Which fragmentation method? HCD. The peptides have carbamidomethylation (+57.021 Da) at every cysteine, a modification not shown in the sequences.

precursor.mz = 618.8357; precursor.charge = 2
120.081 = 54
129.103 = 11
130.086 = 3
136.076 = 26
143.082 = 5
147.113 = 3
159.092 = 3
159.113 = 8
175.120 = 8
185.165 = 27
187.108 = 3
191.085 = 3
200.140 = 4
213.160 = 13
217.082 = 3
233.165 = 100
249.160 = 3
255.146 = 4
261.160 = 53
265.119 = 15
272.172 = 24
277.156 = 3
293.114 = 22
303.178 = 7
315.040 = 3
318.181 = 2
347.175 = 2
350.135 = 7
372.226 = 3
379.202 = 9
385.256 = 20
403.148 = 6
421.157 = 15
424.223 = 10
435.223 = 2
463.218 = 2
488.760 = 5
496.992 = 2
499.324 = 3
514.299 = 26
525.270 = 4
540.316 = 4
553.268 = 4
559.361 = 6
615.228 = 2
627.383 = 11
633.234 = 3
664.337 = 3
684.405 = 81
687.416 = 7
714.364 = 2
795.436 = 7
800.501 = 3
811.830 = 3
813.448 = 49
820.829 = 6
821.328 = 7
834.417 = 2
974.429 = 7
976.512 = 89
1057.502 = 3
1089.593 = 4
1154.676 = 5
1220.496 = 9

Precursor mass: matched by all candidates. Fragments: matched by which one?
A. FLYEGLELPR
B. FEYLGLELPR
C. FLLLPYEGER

FLYEGLELPR (A). Series b and y, matched ions: 13 for A, 8 for B and 5 for C.

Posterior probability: 99%
Matched peaks: {"y1": 175.12, "y2": 272.17, "y3": 385.26, "y4": 514.30, "y5": 627.38, "y6": 684.41, "y7": 813.45, "y8": 976.51, "y8^2": 488.76, "y9": 1089.59, "b2": 261.16, "b3": 424.22, "b4": 553.27, "y2-NH3": 255.15, "y7-H2O": 795.44, "a2": 233.17, "a4": 525.27, "LY-CO internal": 249.16, "YE-CO internal": 265.12, "LY internal": 277.16, "YE internal": 293.11, "YEG internal": 350.14, "LYEG internal": 463.22, "Imm-F": 120.08, "Imm-Y": 136.08}
Looks chimeric with: AKVTGKIPAWLQGTLLR/3 at m/z 618.05, with b2 200.14, y5 559.36, y6 687.42, y7 800.50, y10 1154.68